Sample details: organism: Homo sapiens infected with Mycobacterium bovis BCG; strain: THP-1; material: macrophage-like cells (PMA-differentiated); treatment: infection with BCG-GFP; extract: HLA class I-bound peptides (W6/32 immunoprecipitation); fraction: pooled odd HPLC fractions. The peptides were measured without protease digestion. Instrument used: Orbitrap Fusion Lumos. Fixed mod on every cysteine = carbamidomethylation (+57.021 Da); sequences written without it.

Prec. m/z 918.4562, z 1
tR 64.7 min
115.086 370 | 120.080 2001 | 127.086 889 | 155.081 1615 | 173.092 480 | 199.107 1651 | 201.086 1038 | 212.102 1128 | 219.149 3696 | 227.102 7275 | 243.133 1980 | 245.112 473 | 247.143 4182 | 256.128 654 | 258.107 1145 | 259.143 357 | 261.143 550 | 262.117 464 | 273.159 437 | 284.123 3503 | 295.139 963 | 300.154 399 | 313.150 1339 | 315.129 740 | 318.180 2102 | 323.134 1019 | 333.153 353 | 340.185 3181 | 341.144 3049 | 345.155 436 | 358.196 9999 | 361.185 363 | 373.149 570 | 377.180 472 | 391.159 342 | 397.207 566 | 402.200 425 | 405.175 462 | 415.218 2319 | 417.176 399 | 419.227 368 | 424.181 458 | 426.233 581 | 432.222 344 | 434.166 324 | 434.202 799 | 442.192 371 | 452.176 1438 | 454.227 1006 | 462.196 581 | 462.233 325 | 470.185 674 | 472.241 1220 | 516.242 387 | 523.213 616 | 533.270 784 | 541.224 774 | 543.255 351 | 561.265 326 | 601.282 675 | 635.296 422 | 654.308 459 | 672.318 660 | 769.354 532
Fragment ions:
m/z 120.08: immonium F
m/z 212.10: int(GGP)
m/z 219.15: a2
m/z 243.13: y2-H2O
m/z 247.14: b2
m/z 258.11: int(AEG)
m/z 261.14: y2
m/z 284.12: int(GPE)
m/z 300.15: int(VAE)
m/z 315.13: int(AEGG)
m/z 318.18: b3
m/z 340.19: y3-H2O
m/z 341.14: int(EGGP)
m/z 358.20: y3
m/z 397.21: y4-H2O
m/z 415.22: y4
m/z 454.23: y5-H2O
m/z 472.24: y5
m/z 533.27: a6
m/z 543.26: b6-H2O
m/z 561.27: b6
m/z 601.28: y6
m/z 654.31: y7-H2O
m/z 672.32: y7
m/z 769.35: b8-H2O
Ranking:
#1 FVAEGGPEL (99%)
Mods: none; Formula: C42H63N9O14; Precursor error: -0.6 ppm; Share of listed intensity explained: 60%; Bonds covered: 6 of 8; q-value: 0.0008; Source protein: SURP and G-patch domain-containing protein 1 (SUGP1, Q8IWZ8)